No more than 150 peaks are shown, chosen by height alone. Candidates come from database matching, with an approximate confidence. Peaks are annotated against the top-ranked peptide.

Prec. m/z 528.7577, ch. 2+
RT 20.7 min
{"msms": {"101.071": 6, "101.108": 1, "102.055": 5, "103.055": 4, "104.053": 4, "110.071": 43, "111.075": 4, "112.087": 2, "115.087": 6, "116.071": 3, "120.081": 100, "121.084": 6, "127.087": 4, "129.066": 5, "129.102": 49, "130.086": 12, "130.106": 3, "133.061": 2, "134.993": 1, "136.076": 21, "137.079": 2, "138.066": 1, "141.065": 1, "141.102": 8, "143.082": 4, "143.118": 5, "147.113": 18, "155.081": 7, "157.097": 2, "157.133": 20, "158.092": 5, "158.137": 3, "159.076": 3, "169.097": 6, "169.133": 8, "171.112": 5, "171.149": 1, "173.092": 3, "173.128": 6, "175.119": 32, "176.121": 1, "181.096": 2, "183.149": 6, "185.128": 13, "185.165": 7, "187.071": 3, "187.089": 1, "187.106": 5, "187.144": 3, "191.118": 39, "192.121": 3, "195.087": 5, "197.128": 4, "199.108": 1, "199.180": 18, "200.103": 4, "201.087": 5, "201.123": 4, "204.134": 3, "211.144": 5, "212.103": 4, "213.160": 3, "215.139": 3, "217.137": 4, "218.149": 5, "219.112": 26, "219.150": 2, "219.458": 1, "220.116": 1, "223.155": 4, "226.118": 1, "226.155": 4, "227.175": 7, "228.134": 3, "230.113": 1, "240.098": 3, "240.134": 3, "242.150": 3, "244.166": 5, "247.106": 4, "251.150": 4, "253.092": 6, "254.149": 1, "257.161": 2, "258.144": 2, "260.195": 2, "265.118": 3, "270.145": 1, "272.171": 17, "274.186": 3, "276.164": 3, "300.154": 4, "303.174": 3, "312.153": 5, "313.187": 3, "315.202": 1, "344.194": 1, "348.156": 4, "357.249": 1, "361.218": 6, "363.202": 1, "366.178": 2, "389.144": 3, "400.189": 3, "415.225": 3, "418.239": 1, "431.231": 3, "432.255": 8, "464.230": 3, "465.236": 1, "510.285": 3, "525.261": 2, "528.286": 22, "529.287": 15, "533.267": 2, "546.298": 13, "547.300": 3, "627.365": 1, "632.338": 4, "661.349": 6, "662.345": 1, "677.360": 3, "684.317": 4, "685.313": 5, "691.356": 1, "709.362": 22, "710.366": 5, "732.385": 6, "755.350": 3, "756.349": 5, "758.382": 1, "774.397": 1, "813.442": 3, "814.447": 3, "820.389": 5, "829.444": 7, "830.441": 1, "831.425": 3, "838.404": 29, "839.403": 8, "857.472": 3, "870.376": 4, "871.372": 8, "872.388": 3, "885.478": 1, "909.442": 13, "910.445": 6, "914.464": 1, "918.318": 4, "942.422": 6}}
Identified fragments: y1 (175.119) | y2 (274.186) | y3 (361.218) | y4 (432.255) | y5 (546.298) | y6 (709.362) | y7 (838.404) | y8 (909.442) | b2 (219.112) | b3 (348.156) | y1-NH3 (158.092) | y2-NH3 (257.161) | y3-NH3 (344.194) | y4-NH3 (415.225) | y6-H2O (691.356) | y7-H2O (820.389) | a2 (191.118) | internal-ASV-H2O (240.134) | internal-ASV (258.144) | imm. E (102.055) | imm. R-NH3 (112.087) | imm. F (120.081) | imm. Y (136.076) | imm. F+i (121.084) | imm. Y+i (137.079) | y1+i (176.121) | a2+i (192.121) | b2+i (220.116) | y5+i (547.300) | y6+i (710.366) | y7+i (839.403) | y8+i (910.445)
Hits:
#1 FAEYNASVR, probability 99%
Modifications: none; Chemical formula: C47H69N13O15; Calculated monoisotopic mass: 1055.5036 Da; Error: -2.6 ppm; Share of listed intensity explained: 39%; Cleavages seen: 8 of 8; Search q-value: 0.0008; Source protein: RING-type domain-containing protein (PCOR1329_LOCUS46333, A0ABN9U945); Protein positions: 516-524; Measured neutral mass: 1055.501 Da

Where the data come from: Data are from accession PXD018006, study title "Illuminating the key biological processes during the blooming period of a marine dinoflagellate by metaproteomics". The origin of the sample is Prorocentrum donghaiense. Experimental condition: material: cells (field phytoplankton); setting: coastal sea, dinoflagellate bloom area; extract: tryptic peptides, high-pH reversed-phase fraction. Protease for the digest: trypsin. Acquisition details: instrument Q Exactive HF, fragmentation HCD.